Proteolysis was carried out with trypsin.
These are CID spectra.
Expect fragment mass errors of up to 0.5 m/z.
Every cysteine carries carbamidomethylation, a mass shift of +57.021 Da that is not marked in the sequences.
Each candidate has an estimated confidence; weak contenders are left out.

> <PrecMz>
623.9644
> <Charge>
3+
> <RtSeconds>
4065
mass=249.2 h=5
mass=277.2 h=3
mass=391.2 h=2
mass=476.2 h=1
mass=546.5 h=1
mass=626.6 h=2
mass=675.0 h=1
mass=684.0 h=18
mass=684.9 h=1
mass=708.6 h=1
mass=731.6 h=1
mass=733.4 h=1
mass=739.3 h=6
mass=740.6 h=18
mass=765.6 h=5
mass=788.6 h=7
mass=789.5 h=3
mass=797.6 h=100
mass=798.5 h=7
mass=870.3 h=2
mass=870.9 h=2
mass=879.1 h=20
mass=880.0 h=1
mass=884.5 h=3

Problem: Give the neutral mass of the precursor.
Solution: 1868.871 Da, found by subtracting 1.00728 from the m/z and multiplying the difference by 3.

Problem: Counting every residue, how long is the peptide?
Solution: Length: 15 residues.

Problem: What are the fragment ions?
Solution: y_13(2+) at 797.6; y_14(2+) at 879.1; y_11(2+) at 684.0; y_12(2+) at 740.6; a_2 at 249.2; b_2 at 277.2

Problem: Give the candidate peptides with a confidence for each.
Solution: IYNLDNTQTHNM(ox)YVK, probability 99%

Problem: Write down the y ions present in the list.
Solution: y11, y12, y13 and y14.

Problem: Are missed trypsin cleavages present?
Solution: No missed cleavages.